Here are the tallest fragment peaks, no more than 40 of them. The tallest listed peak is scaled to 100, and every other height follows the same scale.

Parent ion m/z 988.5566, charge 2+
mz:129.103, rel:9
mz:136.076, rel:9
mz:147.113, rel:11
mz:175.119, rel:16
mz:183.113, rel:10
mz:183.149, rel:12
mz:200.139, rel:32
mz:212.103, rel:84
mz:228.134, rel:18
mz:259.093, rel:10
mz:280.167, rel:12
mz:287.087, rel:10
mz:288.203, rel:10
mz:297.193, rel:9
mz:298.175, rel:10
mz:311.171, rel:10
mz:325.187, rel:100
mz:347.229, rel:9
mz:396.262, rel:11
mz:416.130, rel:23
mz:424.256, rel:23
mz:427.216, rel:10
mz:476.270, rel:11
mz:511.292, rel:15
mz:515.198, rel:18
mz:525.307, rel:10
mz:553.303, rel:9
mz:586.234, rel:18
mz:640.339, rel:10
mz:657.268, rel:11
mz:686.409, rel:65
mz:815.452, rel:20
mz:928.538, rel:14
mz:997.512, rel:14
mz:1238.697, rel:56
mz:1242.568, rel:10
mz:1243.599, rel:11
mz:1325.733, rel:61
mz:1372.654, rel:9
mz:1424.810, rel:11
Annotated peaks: 129.103 -> y1-H2O, 147.113 -> y1, 200.139 -> a2, 212.103 -> internal PN, 228.134 -> b2, 297.193 -> a3, 311.171 -> internal PNV, 325.187 -> b3, 347.229 -> y3, 424.256 -> internal PNLV, 427.216 -> internal PIES, 476.270 -> y4, 511.292 -> internal PNLVS, 686.409 -> y6, 815.452 -> y7, 928.538 -> y8, 1238.697 -> y11, 1325.733 -> y12, 1424.810 -> y13
Proposed sequence: NLPNLVSPNVIEPIESIK
How sure: almost certain
Alternative assignments: none in contention
Mods: none | Calculated monoisotopic mass: 1975.0990 Da | Intensity explained: 69% | Cleavages seen: 11 of 17 | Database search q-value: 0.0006 | Residues the ladder does not order: N1-L2, N4-L5, P8-V10, P13-I14, S16-I17

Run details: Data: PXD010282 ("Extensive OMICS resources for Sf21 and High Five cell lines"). Species in the dataset: Spodoptera frugiperda and Trichoplusia ni. Recorded for this sample: strain: Sf21; material: cells; extract: tryptic peptides, high pH reversed-phase prefractionated; method: MaxQuant Andromeda peak list, HCD FTMS. Proteolysis: trypsin. Note that fragments of known charge are reported as if singly charged.